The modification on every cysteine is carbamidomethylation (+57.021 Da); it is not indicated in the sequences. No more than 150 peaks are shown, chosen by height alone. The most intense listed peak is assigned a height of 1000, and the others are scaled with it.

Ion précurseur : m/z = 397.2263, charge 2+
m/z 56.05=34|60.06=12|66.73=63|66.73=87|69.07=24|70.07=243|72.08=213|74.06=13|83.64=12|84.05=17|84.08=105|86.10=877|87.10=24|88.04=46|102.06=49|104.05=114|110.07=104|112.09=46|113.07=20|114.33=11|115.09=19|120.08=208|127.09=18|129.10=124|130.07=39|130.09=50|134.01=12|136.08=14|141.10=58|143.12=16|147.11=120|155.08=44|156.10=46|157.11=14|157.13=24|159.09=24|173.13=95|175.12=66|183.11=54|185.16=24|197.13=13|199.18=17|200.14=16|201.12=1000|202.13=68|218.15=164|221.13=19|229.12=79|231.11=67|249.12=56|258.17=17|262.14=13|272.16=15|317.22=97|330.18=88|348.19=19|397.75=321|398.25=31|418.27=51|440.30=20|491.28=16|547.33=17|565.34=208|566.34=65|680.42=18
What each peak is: 201.12 -> a2; 86.10 -> L/I immonium; 72.08 -> V immonium; 565.34 -> y5; 120.08 -> F immonium; 218.15 -> y2; 129.10 -> y1-H2O; 147.11 -> y1; 84.08 -> K-NH3 immonium; 317.22 -> y3; 229.12 -> b2; 202.13 -> a2 M+1; 231.11 -> internal FT-H2O; 566.34 -> y5 M+1; 249.12 -> internal FT; 418.27 -> y4; 130.09 -> y1-NH3; 88.04 -> a1; 87.10 -> L/I immonium M+1; 221.13 -> internal FT-CO; 348.19 -> a3; 547.33 -> y5-H2O; 200.14 -> y2-H2O; 74.06 -> T immonium
Peptide call: DIFTVAK (confidence 99%)
Monoisotopic mass: 792.4382 Da
Bond coverage: 5 of 6
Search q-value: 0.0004
From protein: Tryptophan synthase beta chain (trpB, A1B8L3)
Location: 396-402
Neutral mass: 792.438 Da
Residues whose order the peaks leave open: D1-I2

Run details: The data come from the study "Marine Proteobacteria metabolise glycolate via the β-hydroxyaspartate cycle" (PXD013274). In terms of species, the sample is from Paracoccus denitrificans PD1222. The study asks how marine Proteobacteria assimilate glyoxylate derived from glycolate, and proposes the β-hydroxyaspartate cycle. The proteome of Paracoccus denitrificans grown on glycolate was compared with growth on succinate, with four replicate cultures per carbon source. Enzyme: trypsin. Instrument for these spectra: Q Exactive.